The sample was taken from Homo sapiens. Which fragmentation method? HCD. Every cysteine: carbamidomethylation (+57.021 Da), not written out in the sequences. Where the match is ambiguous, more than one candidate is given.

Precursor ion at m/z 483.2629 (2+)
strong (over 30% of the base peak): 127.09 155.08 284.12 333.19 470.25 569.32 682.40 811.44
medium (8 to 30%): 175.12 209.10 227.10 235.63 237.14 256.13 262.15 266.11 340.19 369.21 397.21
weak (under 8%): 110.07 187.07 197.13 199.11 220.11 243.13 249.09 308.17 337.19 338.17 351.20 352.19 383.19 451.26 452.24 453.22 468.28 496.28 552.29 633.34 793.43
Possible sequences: {"GPEIVHASR": 0.99}
Monoisotopic mass: 964.5090 Da | Explained intensity: 94% | Source protein: Poly(A)-specific ribonuclease PNLDC1 (PNLDC1, Q8NA58) | Protein's organism: Homo sapiens | Stretches of unproven order: G1-P2
Assigned peaks: 175.12 is y1, 262.15 is y2, 333.19 is y3, 470.25 is y4, 235.63 is y4^2, 569.32 is y5, 682.40 is y6, 811.44 is y7, 155.08 is b2, 284.12 is b3, 397.21 is b4, 496.28 is b5, 633.34 is b6, 452.24 is y4-H2O, 453.22 is y4-NH3, 552.29 is y5-NH3, 793.43 is y7-H2O, 266.11 is b3-H2O, 127.09 is a2, 256.13 is a3, 369.21 is a4, 468.28 is a5, 199.11 is internal PE-CO, 209.10 is internal HA, 227.10 is internal PE, 237.14 is internal VH, 243.13 is internal EI, 308.17 is internal VHA, 340.19 is internal PEI, 110.07 is H immonium